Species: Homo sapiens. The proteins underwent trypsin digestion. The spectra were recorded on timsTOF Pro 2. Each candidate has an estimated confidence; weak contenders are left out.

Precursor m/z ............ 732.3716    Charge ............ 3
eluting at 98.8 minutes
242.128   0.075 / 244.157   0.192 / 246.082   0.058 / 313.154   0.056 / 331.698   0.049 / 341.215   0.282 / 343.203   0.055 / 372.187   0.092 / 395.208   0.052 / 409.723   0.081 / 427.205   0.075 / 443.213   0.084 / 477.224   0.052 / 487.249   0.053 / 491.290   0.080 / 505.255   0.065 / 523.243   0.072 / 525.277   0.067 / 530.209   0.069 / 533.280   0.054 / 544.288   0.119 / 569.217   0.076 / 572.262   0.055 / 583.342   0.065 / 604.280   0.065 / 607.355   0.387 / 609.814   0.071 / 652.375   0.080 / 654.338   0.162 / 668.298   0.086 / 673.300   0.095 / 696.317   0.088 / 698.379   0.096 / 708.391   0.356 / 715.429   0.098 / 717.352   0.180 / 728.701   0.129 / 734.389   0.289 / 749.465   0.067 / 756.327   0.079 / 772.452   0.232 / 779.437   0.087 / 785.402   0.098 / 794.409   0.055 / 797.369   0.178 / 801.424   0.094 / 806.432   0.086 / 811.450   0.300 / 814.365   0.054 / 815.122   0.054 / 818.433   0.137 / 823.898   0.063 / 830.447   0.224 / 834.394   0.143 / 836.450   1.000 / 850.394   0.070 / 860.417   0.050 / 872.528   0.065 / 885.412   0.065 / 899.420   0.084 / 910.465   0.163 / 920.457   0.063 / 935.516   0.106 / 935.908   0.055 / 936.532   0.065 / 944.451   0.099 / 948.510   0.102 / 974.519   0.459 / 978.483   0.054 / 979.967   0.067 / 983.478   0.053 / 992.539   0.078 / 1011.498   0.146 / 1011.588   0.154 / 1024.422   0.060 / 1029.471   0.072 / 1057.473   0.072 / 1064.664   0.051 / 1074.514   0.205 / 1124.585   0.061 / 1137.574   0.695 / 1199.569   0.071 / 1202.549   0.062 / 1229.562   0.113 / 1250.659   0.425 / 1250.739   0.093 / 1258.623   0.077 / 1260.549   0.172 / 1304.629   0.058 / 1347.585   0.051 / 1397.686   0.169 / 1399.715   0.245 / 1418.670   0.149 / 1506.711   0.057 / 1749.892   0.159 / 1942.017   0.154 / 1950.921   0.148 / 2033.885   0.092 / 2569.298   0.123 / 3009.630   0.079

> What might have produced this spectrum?
LSAASTWLEDEGVGATTVM(+15.99)LK - secure

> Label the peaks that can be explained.
343.203 → b4
409.723 → y8-H2O^2+
607.355 → y5
609.814 → y12-H2O^2+
708.391 → y6
715.429 → y7-CH4SO
717.352 → b7
772.452 → y8-CH4SO
779.437 → y7
818.433 → y8-H2O
823.898 → y15-H2O^2+
830.447 → b8
836.450 → y8
935.516 → y9
974.519 → y10-H2O
992.539 → y10
1074.514 → b10
Another precursor seems to contribute: TLIYYLDEIPPK [z=2] - y3 341.215, y5 583.342, y7 811.450, b8 1011.498, b9 1124.585, y9 1137.574, y10 1250.659